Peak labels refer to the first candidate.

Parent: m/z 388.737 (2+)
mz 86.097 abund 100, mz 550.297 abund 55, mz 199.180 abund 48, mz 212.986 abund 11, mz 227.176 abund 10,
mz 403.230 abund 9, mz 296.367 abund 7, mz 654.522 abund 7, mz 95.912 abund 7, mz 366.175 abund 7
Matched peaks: {"550.297": "y5+", "227.176": "b2+ +II", "199.180": "a2+", "86.097": "L/I immonium"}
Best hit: IIAGFQK
Posterior probability: 0.60
Other candidates: none of these 0.40

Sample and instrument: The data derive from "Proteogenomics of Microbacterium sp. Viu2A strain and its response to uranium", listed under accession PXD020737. Sampled organism(s): Microbacterium sp. The proteins underwent trypsin digestion. Acquired on Q Exactive HF.